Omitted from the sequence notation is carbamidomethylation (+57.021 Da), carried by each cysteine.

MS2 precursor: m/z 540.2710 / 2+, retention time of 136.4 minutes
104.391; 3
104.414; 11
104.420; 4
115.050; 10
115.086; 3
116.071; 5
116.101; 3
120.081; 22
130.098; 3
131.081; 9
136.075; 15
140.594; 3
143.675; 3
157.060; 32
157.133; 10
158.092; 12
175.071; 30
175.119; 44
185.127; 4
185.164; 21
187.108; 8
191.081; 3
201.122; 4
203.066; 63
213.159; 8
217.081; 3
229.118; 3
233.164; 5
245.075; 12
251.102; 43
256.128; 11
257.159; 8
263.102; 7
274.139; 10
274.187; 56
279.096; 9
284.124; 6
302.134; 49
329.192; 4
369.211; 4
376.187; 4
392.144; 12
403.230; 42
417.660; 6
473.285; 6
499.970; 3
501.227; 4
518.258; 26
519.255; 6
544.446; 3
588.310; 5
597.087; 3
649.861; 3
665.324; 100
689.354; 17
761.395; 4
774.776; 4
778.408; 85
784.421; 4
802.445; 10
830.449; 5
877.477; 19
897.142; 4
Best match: SDVLFDEVR (99%)
Modifications: none
Molecular formula: C47H74N12O17
Share of listed intensity explained: 70%
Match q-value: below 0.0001
Identified fragments:
104.391; 3 = unknown
104.414; 11 = unknown
104.420; 4 = unknown
115.050; 10 = unknown
115.086; 3 = unknown
116.071; 5 = unknown
116.101; 3 = unknown
120.081; 22 = imm F
130.098; 3 = unknown
131.081; 9 = unknown
136.075; 15 = unknown
140.594; 3 = unknown
143.675; 3 = unknown
157.060; 32 = unknown
157.133; 10 = unknown
158.092; 12 = y1-17
175.071; 30 = a2
175.119; 44 = y1
185.127; 4 = unknown
185.164; 21 = internal VL-28
187.108; 8 = unknown
191.081; 3 = unknown
201.122; 4 = internal EV-28
203.066; 63 = b2
213.159; 8 = internal VL
217.081; 3 = internal DE-28
229.118; 3 = internal EV
233.164; 5 = unknown
245.075; 12 = internal DE
251.102; 43 = unknown
256.128; 11 = unknown
257.159; 8 = y2-17
263.102; 7 = internal FD
274.139; 10 = a3
274.187; 56 = y2
279.096; 9 = unknown
284.124; 6 = b3-18
302.134; 49 = b3
329.192; 4 = unknown
369.211; 4 = unknown
376.187; 4 = internal LFD
392.144; 12 = internal FDE
403.230; 42 = y3
417.660; 6 = unknown
473.285; 6 = unknown
499.970; 3 = unknown
501.227; 4 = y4-17
518.258; 26 = y4
519.255; 6 = unknown
544.446; 3 = unknown
588.310; 5 = unknown
597.087; 3 = unknown
649.861; 3 = unknown
665.324; 100 = y5
689.354; 17 = unknown
761.395; 4 = unknown
774.776; 4 = unknown
778.408; 85 = y6
784.421; 4 = unknown
802.445; 10 = unknown
830.449; 5 = unknown
877.477; 19 = y7
897.142; 4 = unknown

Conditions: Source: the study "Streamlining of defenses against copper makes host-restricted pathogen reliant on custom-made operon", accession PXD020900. The sample was taken from Bordetella bronchiseptica. Proteolysis: trypsin. For these measurements the instrument was Q Exactive.